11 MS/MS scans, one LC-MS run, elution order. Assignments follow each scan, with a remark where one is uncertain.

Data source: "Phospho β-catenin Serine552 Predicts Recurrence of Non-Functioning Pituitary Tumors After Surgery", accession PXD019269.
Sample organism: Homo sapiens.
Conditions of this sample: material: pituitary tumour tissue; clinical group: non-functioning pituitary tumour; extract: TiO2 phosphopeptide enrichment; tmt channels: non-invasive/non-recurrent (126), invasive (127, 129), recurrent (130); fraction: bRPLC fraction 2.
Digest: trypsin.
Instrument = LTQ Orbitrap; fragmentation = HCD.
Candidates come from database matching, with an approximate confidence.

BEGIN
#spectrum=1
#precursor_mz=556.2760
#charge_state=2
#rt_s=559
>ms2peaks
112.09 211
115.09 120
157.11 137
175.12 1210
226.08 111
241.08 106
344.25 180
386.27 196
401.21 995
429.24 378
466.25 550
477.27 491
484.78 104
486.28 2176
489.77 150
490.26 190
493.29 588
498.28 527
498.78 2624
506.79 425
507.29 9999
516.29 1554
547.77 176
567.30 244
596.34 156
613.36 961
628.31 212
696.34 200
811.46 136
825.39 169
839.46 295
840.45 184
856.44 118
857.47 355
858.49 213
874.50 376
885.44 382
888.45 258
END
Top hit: (tmt)-RSAS(ph)PER
Confidence in the match: 75%
Next best: (tmt)-RS(ph)ASPER 20%
The fragments leave the site open.
Marked peaks (first sequence): {"112.09": "imm R-NH3", "157.11": "y_1-H2O", "175.12": "y_1", "386.27": "b_1", "401.21": "y_3", "507.29": "prec-H3PO4(2+)", "547.77": "prec-NH3(2+)", "613.36": "b_4-H3PO4", "628.31": "y_6-H3PO4", "839.46": "b_6-H3PO4"}

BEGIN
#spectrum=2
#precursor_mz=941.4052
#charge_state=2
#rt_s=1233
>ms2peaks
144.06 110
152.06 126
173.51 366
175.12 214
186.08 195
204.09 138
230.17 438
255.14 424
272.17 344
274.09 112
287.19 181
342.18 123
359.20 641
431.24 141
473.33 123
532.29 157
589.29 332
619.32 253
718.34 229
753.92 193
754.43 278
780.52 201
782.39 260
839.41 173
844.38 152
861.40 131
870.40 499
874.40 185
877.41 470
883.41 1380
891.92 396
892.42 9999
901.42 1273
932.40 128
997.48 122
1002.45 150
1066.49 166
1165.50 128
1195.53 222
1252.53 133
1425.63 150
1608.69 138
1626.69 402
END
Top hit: (tmt)-GGSTSYGTGS(ph)ETESPR
Confidence in the match: 98%
Next best: none
Marked peaks: {"175.12": "y_1", "230.17": "whole tag", "255.14": "y_2-NH3", "272.17": "y_2", "287.19": "b_1", "342.18": "y_3-NH3", "359.20": "y_3", "431.24": "b_3", "532.29": "b_4", "589.29": "y_5", "619.32": "b_5", "718.34": "y_6", "782.39": "b_6", "839.41": "b_7", "844.38": "y_8-H3PO4", "892.42": "prec-H3PO4(2+)", "932.40": "prec-H2O(2+)", "997.48": "b_9", "1002.45": "y_10-H3PO4", "1066.49": "b_10-H3PO4", "1165.50": "y_11-H3PO4", "1195.53": "b_11-H3PO4", "1252.53": "y_12-H3PO4", "1425.63": "b_13-H3PO4"}

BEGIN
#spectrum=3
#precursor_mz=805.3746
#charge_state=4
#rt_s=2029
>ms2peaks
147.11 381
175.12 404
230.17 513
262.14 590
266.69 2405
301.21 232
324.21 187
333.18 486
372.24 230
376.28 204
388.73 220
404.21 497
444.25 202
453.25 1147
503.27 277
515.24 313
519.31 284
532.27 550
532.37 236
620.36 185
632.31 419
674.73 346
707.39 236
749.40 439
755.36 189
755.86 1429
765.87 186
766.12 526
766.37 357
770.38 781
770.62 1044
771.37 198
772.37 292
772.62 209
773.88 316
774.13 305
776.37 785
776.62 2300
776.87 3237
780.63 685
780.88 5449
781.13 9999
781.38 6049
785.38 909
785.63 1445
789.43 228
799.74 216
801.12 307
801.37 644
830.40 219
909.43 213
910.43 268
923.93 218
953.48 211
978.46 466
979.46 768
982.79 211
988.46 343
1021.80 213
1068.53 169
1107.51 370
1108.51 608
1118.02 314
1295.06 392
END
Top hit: (tmt)-GSEEYRAPRPQSEES(ph)WDEEDK(tmt)R
Confidence in the match: 45%
Next best: (tmt)-GSEEYRAPRPQS(ph)EESWDEEDK(tmt)R 45%
The fragments leave the site open.
Marked peaks (first sequence): {"175.12": "y_1", "230.17": "whole tag", "266.69": "y_2(2+)", "324.21": "y_3(2+)", "388.73": "y_4(2+)", "444.25": "y_5-H2O(2+)", "453.25": "y_5(2+)", "503.27": "b_3", "532.37": "y_2", "632.31": "b_4", "780.88": "prec-H3PO4(4+)", "781.13": "prec-H3PO4(4+) isotope", "781.38": "prec-H3PO4(4+) 2nd isotope", "801.12": "prec-NH3(4+)", "801.37": "prec-NH3(4+) isotope", "1108.51": "b_17-H3PO4(2+)", "1295.06": "b_20-H3PO4(2+)"}

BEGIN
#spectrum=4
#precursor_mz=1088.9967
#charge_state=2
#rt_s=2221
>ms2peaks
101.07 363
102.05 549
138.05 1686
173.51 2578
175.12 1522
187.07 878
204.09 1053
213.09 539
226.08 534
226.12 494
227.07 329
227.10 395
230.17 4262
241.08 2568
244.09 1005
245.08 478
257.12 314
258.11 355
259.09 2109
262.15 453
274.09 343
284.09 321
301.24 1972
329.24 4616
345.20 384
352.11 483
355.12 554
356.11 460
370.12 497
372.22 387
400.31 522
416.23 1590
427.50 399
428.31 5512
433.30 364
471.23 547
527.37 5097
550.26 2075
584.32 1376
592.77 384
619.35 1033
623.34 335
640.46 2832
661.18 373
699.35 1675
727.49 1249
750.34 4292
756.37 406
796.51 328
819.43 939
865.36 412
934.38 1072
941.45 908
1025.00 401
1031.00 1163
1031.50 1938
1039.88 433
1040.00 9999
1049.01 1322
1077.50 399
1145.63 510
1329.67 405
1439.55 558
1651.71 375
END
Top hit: (tmt)-VVVISSSEDS(ph)DAENSSSR
Confidence in the match: 98%
Next best: none
Marked peaks: {"102.05": "imm E", "175.12": "y_1", "187.07": "DA internal", "226.08": "EN-H2O internal", "227.07": "ED-H2O internal", "230.17": "whole tag", "244.09": "EN internal", "245.08": "ED internal", "262.15": "y_2", "301.24": "a_1", "329.24": "b_1", "400.31": "a_2", "428.31": "b_2", "527.37": "b_3", "550.26": "y_5", "640.46": "b_4", "727.49": "b_5", "750.34": "y_7", "796.51": "b_6-H2O", "865.36": "y_8", "934.38": "y_9-H3PO4", "1040.00": "prec-H3PO4(2+)", "1145.63": "b_9", "1329.67": "b_11-H3PO4", "1439.55": "y_14-H3PO4", "1651.71": "y_16-H3PO4"}

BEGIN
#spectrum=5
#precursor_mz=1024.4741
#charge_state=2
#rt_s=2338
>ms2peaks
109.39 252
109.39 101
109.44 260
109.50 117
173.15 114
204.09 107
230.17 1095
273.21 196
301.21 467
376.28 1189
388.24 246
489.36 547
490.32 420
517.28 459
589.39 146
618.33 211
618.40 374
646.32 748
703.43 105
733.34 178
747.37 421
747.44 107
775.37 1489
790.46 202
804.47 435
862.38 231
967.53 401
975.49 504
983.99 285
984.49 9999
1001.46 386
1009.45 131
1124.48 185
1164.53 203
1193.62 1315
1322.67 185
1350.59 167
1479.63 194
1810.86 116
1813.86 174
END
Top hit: (tmt)-ASEEEPEY(ph)GEEIK(tmt)
Confidence in the match: 99%
Next best: none
Marked peaks: {"230.17": "whole tag", "273.21": "a_1", "301.21": "b_1", "376.28": "y_1", "388.24": "b_2", "489.36": "y_2", "517.28": "b_3", "618.33": "a_4", "618.40": "y_3", "646.32": "b_4", "747.37": "a_5", "747.44": "y_4", "775.37": "b_5", "804.47": "y_5", "975.49": "prec-H3PO4(2+)", "1001.46": "b_7"}

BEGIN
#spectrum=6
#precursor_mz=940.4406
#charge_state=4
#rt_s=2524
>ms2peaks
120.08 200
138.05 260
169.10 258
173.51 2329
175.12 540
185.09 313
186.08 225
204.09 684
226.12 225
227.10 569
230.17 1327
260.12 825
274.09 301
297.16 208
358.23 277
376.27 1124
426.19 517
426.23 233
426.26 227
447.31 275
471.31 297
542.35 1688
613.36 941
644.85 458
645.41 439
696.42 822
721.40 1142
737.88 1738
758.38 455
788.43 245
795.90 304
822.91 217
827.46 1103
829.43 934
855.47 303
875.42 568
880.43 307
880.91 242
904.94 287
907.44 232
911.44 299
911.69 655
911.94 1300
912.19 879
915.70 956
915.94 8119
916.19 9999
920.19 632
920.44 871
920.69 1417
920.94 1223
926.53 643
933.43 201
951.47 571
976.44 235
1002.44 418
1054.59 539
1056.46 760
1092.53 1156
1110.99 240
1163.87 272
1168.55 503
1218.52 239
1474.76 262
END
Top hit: (tmt)-GLMAGGRPEGQYS(ph)EDEDTDTDEYK(tmt)EAK(tmt)
Confidence in the match: 90%
Next best: none
Marked peaks: {"230.17": "whole tag", "376.27": "y_1", "447.31": "y_2", "613.36": "y_6(2+)", "721.40": "y_8(2+)", "758.38": "b_13-H3PO4(2+)", "829.43": "y_10(2+)", "855.47": "b_7-NH3", "915.94": "prec-H3PO4(4+)", "916.19": "prec-H3PO4(4+) isotope", "951.47": "y_12(2+)", "1002.44": "b_17-H3PO4(2+)", "1218.52": "b_21-H3PO4(2+)"}

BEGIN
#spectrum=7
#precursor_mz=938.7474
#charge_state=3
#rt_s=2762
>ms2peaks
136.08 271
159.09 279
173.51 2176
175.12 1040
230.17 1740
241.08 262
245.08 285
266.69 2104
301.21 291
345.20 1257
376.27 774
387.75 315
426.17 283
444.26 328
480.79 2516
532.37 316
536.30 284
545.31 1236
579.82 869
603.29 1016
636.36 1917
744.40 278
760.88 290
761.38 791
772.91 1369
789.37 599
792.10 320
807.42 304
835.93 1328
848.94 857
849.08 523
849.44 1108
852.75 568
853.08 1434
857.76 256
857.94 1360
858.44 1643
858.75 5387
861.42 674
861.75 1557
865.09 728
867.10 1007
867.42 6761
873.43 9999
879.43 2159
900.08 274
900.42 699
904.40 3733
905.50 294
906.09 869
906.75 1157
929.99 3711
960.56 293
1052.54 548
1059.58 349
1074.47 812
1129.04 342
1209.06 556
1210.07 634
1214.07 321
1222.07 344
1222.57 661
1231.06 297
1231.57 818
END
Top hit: (tmt)-DSGNWDTS(ph)GSELS(ph)EGELEK(tmt)R
Confidence in the match: 80%
Next best: (tmt)-DSGNWDT(ph)SGSELS(ph)EGELEK(tmt)R 15%
The fragments leave the site open.
Marked peaks (first sequence): {"159.09": "imm W", "175.12": "y_1", "230.17": "whole tag", "266.69": "y_2(2+)", "345.20": "b_1", "387.75": "y_4(2+)", "480.79": "y_6(2+)", "532.37": "y_2", "536.30": "y_7-H2O(2+)", "545.31": "y_7(2+)", "579.82": "y_8-H3PO4(2+)", "603.29": "b_4", "636.36": "y_9-H3PO4(2+)", "744.40": "y_11-H3PO4(2+)", "761.38": "a_5", "772.91": "y_12-H3PO4(2+)", "789.37": "b_5", "904.40": "b_6", "906.09": "prec-H3PO4(3+)", "960.56": "y_6", "1074.47": "b_8-H3PO4"}

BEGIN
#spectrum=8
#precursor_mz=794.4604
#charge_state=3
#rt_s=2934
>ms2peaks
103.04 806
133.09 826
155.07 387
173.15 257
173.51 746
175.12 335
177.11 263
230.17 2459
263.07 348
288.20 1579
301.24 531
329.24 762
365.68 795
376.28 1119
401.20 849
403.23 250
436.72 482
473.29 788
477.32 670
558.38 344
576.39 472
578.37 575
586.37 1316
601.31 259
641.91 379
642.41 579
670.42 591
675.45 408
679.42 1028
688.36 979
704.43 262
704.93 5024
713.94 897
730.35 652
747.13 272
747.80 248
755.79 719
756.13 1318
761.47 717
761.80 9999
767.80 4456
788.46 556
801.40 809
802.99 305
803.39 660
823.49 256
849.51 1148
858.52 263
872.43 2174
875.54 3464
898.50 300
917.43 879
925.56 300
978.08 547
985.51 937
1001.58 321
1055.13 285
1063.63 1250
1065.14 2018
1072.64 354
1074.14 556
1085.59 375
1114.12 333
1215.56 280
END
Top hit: (tmt)-VGSLPLEK(tmt)GS(ph)PVTTTK(tmt)
Confidence in the match: 99%
Next best: none
Marked peaks: {"230.17": "whole tag", "301.24": "a_1", "329.24": "b_1", "376.28": "y_1", "473.29": "b_3", "477.32": "y_2", "558.38": "a_4", "578.37": "y_3", "586.37": "b_4", "641.91": "b_8(2+)", "642.41": "b_8(2+) isotope", "670.42": "b_9(2+)", "679.42": "y_4", "704.93": "b_10-H3PO4(2+)", "761.47": "y_5-NH3", "761.80": "prec-H3PO4(3+)", "788.46": "prec-H2O(3+)", "802.99": "b_12-H3PO4(2+)", "849.51": "y_12-H3PO4(2+)", "875.54": "y_6", "898.50": "y_12(2+)", "925.56": "b_7", "978.08": "y_15-H3PO4(2+)", "1001.58": "y_8-H3PO4"}

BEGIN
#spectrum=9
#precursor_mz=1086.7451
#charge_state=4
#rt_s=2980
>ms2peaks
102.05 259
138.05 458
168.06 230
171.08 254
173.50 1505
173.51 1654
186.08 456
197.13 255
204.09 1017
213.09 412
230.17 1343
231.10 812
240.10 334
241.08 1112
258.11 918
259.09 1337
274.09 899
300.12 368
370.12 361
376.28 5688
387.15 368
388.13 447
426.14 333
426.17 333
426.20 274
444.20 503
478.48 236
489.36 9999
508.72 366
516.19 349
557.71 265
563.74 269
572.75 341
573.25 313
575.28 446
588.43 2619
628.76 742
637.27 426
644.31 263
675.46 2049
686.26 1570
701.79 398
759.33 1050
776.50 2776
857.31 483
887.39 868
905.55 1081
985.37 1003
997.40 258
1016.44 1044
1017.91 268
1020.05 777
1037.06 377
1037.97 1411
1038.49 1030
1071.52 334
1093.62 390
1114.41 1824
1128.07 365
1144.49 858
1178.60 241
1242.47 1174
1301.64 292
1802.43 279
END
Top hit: (tmt)-ESES(ph)DQEQEEEIDMTSEK(tmt)NDETESTETSVLK(tmt)
Confidence in the match: 90%
Next best: (tmt)-ES(ph)ESDQEQEEEIDMTSEK(tmt)NDETESTETSVLK(tmt) 5%
The fragments leave the site open.
Marked peaks (first sequence): {"102.05": "imm E", "213.09": "ET-H2O internal", "230.17": "whole tag", "231.10": "ET internal", "240.10": "QE-H2O internal", "241.08": "EE-H2O internal", "258.11": "QE internal", "259.09": "EE internal", "370.12": "EEE-H2O internal", "376.28": "y_1", "387.15": "EQE internal", "388.13": "EEE internal", "489.36": "y_2", "516.19": "EQEE internal", "575.28": "b_3", "588.43": "y_3", "644.31": "b_4-H3PO4", "675.46": "y_4", "759.33": "b_5-H3PO4", "776.50": "y_5", "857.31": "b_5", "887.39": "b_6-H3PO4", "905.55": "y_6", "985.37": "b_6", "1016.44": "b_7-H3PO4", "1020.05": "y_14(2+)", "1093.62": "y_8", "1114.41": "b_7", "1128.07": "y_16(2+)", "1144.49": "b_8-H3PO4", "1178.60": "y_17(2+)", "1242.47": "b_8", "1301.64": "y_19(2+)"}

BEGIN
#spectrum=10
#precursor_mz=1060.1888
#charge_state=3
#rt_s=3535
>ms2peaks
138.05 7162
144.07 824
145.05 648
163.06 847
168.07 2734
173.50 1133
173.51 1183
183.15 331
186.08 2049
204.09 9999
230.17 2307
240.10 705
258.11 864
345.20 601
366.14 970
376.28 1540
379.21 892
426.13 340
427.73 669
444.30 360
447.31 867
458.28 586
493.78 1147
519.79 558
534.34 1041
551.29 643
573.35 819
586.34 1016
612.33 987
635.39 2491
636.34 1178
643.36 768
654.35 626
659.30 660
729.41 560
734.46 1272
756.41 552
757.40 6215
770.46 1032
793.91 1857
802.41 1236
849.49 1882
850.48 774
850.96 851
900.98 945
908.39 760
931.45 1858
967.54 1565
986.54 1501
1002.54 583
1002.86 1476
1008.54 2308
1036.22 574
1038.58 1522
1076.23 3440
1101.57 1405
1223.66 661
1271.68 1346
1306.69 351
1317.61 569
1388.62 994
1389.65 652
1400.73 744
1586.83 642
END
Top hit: (tmt)-GLGT(ph)DEDAIIS(ph)VLAYRNTAQRQEIR
Confidence in the match: 15%
Next best: (tmt)-GLGTDEDAIIS(ph)VLAY(ph)RNTAQRQEIR 15%; (tmt)-GLGT(ph)DEDAIISVLAY(ph)RNTAQRQEIR 10%; (tmt)-GLGTDEDAIIS(ph)VLAYRNT(ph)AQRQEIR 10%
The fragments leave the site open.
Marked peaks (first sequence): {"230.17": "whole tag", "636.34": "y_10(2+)", "850.48": "y_14-H2O(2+)", "850.96": "y_14-NH3(2+)", "1271.68": "y_10", "1317.61": "b_21(2+)"}

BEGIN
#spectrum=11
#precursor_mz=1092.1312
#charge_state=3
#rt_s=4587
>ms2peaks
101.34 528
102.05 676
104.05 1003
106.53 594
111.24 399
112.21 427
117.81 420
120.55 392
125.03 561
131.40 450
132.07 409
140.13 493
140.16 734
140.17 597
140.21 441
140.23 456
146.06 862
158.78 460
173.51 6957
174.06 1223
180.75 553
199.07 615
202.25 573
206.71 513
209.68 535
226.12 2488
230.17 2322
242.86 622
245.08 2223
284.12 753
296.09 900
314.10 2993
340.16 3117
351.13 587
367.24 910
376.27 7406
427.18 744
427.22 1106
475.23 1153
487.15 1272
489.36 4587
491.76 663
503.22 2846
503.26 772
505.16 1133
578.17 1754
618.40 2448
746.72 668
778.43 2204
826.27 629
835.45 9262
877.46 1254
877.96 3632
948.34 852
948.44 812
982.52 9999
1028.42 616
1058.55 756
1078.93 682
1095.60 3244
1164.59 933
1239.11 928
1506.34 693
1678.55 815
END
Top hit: (ac)-MEDSMDMDM(ox)S(ph)PLRPQNYLFGC(cam)ELK(tmt)
Confidence in the match: 40%
Next best: (ac)-MEDSMDM(ox)DMS(ph)PLRPQNYLFGC(cam)ELK(tmt) 30%; (ac)-MEDSM(ox)DMDMS(ph)PLRPQNYLFGC(cam)ELK(tmt) 15%
The fragments leave the site open.
Marked peaks (first sequence): {"102.05": "imm E", "104.05": "imm M", "146.06": "a_1", "174.06": "b_1", "226.12": "PQ internal", "230.17": "whole tag", "245.08": "ED internal", "340.16": "PQN internal", "367.24": "PLR internal", "376.27": "y_1", "487.15": "b_4-H2O", "489.36": "y_2", "491.76": "y_6(2+)", "503.22": "PQNY internal", "505.16": "b_4", "618.40": "y_3", "778.43": "y_4", "835.45": "y_5", "877.46": "y_12(2+)", "982.52": "y_6", "1095.60": "y_7"}